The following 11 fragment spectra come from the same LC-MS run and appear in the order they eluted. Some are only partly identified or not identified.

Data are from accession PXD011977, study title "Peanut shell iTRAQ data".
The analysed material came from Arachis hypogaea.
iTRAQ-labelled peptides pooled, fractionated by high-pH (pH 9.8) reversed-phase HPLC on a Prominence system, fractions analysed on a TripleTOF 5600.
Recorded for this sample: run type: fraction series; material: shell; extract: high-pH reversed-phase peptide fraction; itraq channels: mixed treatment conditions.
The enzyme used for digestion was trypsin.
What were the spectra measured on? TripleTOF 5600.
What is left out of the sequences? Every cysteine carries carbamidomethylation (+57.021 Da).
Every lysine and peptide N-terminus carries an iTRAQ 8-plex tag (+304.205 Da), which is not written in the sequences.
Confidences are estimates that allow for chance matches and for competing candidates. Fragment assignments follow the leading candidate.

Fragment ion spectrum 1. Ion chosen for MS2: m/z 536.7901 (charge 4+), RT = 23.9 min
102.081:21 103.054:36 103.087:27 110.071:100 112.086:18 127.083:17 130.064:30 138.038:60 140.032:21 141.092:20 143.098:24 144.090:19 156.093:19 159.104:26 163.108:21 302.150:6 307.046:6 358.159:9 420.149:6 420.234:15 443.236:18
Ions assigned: no assignments
Assignment: no peptide assigned

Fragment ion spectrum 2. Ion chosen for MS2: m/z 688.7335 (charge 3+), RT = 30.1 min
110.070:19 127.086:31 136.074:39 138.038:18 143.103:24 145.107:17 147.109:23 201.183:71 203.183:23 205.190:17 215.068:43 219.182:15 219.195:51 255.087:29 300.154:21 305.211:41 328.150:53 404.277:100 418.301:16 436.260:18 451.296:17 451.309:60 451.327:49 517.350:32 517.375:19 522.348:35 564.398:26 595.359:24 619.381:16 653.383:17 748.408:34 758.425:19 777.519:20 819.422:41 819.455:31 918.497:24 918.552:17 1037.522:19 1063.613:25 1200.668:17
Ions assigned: no assignments
Assignment: not identified

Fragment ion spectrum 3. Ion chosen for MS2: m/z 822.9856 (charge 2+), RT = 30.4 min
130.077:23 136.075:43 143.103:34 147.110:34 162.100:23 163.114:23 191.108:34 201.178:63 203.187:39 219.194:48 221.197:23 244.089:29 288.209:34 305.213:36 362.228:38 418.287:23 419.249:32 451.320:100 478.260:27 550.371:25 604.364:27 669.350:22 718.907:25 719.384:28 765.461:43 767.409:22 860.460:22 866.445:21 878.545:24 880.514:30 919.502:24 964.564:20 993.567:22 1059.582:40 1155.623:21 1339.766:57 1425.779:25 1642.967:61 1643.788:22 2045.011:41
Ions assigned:
451.32 → y1
765.46 → y4
878.55 → y5
362.23 → b1
604.36 → b3
767.41 → b4
880.51 → b5
993.57 → b6
136.08 → imm. Y
305.21 → whole tag
Assignment: GLEYLISNK (65%)

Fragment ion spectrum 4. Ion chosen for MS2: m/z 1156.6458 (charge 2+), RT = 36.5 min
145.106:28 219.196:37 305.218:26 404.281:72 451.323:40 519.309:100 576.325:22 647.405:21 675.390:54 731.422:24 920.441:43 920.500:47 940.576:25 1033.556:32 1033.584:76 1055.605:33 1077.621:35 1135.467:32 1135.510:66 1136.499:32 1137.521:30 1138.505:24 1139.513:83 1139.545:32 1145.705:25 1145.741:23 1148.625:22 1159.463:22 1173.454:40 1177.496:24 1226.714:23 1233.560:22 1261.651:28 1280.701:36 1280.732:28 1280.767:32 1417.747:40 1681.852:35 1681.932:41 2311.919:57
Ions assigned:
451.32 → y1
920.50 → b6
1033.58 → b7
Assignment: EATSNLLPVNFNGLSK (60%)

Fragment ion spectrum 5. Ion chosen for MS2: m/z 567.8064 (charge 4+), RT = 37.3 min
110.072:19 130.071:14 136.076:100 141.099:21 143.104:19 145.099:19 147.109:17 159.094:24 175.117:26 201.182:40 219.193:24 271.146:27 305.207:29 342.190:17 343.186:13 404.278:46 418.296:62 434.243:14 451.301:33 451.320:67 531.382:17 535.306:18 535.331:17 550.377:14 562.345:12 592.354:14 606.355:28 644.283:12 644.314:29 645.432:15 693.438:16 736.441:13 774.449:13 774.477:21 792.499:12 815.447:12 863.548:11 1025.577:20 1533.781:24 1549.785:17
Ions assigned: no assignments
Assignment: no peptide assigned

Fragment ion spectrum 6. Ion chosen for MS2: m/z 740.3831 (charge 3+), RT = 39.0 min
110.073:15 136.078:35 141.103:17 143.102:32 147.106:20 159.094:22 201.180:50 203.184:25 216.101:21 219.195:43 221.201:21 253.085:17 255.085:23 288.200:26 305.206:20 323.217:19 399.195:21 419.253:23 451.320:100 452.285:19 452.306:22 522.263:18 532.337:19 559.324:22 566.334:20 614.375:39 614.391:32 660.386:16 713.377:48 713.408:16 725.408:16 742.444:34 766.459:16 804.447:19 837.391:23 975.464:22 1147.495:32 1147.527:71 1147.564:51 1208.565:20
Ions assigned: no assignments
Assignment: no peptide assigned

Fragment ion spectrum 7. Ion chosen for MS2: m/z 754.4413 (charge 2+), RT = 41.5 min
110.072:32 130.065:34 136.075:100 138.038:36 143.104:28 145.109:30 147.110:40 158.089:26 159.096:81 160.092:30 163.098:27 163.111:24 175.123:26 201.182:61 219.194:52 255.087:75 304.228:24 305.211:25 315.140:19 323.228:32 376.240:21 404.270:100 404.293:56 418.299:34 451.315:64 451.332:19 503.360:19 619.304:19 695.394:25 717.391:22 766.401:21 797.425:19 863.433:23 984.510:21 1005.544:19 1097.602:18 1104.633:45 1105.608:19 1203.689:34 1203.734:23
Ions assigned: no assignments
Assignment: unknown

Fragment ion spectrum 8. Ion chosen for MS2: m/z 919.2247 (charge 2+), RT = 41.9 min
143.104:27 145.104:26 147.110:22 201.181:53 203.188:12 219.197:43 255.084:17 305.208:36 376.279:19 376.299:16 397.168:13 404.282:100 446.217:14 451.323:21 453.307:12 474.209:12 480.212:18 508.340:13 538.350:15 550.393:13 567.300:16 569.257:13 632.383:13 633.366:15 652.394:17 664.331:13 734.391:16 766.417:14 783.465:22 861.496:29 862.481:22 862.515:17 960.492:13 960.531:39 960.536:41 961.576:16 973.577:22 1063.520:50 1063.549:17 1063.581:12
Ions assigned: no assignments
Assignment: unassigned

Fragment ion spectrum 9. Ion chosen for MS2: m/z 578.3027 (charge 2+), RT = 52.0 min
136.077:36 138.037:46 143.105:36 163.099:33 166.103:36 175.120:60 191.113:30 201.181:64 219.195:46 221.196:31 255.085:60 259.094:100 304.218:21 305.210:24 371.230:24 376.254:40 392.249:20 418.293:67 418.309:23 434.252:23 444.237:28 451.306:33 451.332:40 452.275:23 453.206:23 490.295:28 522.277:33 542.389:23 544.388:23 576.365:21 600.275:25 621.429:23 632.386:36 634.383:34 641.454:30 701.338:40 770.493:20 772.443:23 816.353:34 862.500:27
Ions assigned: no assignments
Assignment: no peptide assigned

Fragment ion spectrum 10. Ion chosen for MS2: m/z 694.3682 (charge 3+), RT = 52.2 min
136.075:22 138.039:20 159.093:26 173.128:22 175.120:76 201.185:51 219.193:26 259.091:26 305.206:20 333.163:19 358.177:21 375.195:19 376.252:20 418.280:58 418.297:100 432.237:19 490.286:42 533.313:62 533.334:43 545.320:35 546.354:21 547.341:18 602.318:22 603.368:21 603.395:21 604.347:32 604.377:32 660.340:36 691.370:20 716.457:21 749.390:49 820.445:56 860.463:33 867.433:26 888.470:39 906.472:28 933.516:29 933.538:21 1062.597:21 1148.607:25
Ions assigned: no assignments
Assignment: no peptide assigned

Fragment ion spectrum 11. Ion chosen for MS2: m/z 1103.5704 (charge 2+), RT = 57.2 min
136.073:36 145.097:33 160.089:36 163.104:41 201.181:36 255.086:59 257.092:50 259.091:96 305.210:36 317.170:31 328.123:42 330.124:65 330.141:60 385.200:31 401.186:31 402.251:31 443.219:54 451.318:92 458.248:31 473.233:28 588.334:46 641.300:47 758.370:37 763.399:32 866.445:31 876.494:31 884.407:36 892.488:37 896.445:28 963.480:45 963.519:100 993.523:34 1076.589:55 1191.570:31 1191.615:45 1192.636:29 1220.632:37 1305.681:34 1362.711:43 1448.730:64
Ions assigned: no assignments
Assignment: unidentified